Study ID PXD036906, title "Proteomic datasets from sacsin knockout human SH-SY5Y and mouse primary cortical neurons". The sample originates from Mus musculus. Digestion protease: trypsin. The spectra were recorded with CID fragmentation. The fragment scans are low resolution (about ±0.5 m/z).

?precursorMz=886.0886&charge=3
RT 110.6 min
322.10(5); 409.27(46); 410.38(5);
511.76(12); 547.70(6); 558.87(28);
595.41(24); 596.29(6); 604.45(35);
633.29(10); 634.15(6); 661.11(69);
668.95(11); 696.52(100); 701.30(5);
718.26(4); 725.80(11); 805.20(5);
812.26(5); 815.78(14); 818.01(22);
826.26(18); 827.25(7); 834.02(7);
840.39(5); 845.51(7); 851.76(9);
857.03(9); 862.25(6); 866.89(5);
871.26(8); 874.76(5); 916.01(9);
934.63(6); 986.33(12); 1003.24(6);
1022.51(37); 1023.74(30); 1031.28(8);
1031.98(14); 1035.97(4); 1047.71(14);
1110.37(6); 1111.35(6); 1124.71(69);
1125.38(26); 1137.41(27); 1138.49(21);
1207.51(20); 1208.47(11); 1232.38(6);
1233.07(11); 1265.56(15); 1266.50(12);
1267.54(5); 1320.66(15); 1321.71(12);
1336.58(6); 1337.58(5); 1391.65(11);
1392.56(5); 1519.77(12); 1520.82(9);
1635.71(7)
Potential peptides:
  [+229.1629]-LQSC[+57.0215]SEC[+57.0215]ILAQDPVC[+57.0215]AWSFR (0.99)
Elemental formula: C111[13C]4H179N30[15N]O35S3
Matched intensity: 73%
Backbone bonds with an ion: 12 of 19
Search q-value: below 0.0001
Explained peaks:
y_2	322.10
y_3	409.27
y_3 13C	410.38
y_8(2+)	511.76
y_4	595.41
y_4 13C	596.29
b_8(2+)	604.45
y_10(2+)	633.29
b_9(2+)	661.11
y_11(2+)	668.95
b_10(2+)	696.52
b_4-17	701.30
b_4	718.26
y_12(2+)	725.80
b_12(2+)	818.01
y_6	826.26
y_6 13C	827.25
b_13(2+)	866.89
b_14(2+)	916.01
b_6	934.63
y_8	1022.51
b_17(2+)	1124.71
y_9	1137.41
y_9 13C	1138.49
b_8	1207.51
b_8 13C	1208.47
b_19-18(2+) or b_19-17(2+)	1233.07
y_10	1265.56
y_10 13C	1266.50
b_9	1320.66
b_9 13C	1321.71
y_11	1336.58
y_11 13C	1337.58
b_10	1391.65
b_10 13C	1392.56
b_11	1519.77
b_11 13C	1520.82